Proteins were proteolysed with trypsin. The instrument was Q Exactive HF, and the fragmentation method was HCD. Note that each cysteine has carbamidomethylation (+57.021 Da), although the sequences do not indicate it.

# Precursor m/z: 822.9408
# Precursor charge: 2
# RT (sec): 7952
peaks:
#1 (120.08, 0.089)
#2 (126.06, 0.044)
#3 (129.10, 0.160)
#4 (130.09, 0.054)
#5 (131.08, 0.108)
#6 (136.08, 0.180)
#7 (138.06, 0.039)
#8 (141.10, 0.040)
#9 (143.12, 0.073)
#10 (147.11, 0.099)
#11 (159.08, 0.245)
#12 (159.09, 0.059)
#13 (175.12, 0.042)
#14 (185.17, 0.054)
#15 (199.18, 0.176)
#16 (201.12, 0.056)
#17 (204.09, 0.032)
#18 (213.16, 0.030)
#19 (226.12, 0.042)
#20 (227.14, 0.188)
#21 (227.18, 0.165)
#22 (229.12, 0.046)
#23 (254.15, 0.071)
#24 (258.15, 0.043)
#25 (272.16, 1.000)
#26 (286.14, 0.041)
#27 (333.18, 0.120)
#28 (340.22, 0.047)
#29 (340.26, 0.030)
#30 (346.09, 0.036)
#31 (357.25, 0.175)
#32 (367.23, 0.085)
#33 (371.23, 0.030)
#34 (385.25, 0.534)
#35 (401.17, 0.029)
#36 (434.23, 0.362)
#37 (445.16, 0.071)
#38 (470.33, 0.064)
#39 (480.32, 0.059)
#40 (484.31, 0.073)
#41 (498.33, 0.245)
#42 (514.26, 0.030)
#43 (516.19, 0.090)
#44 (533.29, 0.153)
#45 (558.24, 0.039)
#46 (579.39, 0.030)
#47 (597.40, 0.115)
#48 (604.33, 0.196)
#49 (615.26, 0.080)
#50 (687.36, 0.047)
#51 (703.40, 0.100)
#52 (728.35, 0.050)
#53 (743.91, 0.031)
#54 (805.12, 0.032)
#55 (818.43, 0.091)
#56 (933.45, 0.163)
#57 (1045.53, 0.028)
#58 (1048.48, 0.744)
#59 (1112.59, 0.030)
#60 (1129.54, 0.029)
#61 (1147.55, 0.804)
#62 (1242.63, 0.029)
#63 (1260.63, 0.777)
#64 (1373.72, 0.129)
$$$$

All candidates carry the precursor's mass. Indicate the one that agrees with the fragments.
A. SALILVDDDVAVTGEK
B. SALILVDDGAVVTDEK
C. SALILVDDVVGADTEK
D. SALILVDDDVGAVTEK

Final answer: A, SALILVDDDVAVTGEK. In terms of matched b and y ions, the counts are 20 for A, 14 for B, 14 for C and 16 for D.

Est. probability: 99%
Fragment assignments: y1 = 147.11 | y3 = 333.18 | y4 = 434.23 | y5 = 533.29 | y6 = 604.33 | y7 = 703.40 | y8 = 818.43 | y9 = 933.45 | y10 = 1048.48 | y11 = 1147.55 | y12 = 1260.63 | y13 = 1373.72 | y13++ = 687.36 | y14++ = 743.91 | b2 = 159.08 | b3 = 272.16 | b4 = 385.25 | b5 = 498.33 | b6 = 597.40 | b11 = 1112.59 | y1-H2O = 129.10 | y1-NH3 = 130.09 | y2-H2O = 258.15 | y11-H2O = 1129.54 | y12-H2O = 1242.63 | b3-H2O = 254.15 | b4-H2O = 367.23 | b5-H2O = 480.32 | b6-H2O = 579.39 | a2 = 131.08 | a4 = 357.25 | a5 = 470.33 | internal-LV-CO = 185.17 | internal-LI-CO = 199.18 | internal-VT = 201.12 | internal-LV = 213.16 | internal-LI = 227.18 | internal-DVA = 286.14 | internal-LIL = 340.26 | internal-DDD = 346.09 | internal-VAVT = 371.23 | internal-DDVA = 401.17 | internal-VDDD = 445.16